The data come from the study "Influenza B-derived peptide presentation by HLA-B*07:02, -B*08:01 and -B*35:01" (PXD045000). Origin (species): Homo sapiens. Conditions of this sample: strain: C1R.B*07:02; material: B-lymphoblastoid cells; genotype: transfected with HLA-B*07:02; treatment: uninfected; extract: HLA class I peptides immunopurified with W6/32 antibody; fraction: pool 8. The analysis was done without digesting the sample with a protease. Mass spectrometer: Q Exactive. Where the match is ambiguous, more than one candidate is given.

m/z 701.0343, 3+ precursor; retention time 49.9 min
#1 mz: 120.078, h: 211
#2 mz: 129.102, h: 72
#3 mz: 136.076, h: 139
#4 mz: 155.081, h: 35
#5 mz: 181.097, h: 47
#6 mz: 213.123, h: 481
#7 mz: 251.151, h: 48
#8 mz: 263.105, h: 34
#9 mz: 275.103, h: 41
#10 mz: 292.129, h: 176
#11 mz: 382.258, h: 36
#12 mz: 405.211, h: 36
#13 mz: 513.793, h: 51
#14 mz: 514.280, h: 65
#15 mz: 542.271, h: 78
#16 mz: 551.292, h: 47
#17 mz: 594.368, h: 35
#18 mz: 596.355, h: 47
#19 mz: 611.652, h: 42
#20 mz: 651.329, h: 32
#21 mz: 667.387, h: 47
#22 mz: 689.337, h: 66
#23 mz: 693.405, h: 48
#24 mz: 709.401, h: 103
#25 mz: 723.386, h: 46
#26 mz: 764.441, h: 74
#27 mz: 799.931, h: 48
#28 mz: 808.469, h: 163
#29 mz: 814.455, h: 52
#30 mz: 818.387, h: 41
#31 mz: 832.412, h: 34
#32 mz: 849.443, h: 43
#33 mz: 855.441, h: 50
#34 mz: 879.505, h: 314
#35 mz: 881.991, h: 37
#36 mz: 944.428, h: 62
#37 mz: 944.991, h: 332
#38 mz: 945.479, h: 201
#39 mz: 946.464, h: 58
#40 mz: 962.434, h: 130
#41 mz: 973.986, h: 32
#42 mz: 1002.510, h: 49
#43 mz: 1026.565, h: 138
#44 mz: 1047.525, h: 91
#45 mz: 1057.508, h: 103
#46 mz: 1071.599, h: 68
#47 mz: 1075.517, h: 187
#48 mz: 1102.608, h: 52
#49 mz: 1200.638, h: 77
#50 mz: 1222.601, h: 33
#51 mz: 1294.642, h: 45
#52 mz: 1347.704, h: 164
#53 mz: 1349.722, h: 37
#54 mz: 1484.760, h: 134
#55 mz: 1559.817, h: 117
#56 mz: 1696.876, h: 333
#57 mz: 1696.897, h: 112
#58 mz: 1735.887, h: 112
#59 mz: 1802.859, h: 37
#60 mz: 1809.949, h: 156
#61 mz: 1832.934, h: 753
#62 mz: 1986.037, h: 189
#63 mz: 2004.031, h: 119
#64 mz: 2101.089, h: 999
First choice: YQLHFEGSLFAVDRPKPP
Match confidence: 99%
Formula: C99H145N25O26
Mass error: +0.9 ppm
Explained intensity: 64%
Backbone bonds with an ion: 14 of 17
Protein match: Natural cytotoxicity triggering receptor 1 (NCR1, O76036)
Residues: 58-75
Taxon: Homo sapiens
Order not shown by the fragments: Y1-Q2, G7-S8, P15-K16
Peak identities: immonium F (120.08) | immonium Y (136.08) | y2 (213.12) | int LH (251.15) | b2-17 (275.10) | b2 (292.13) | int RPK (382.26) | b3 (405.21) | y9^2+ (513.79) | a4 (514.28) | b4 (542.27) | y5 (594.37) | b5 (689.34) | y6 (709.40) | y7 (808.47) | b6 (818.39) | b14^2+ (832.41) | y8 (879.51) | b8-18 (944.43) | b16^2+ (944.99) | b8 (962.43) | y9 (1026.57) | a9 (1047.53) | b9-18 (1057.51) | b9 (1075.52) | b10 (1222.60) | y14 (1559.82) | y15 (1696.88) | y16 (1809.95) | b17 (1986.04) | precursor (2101.09)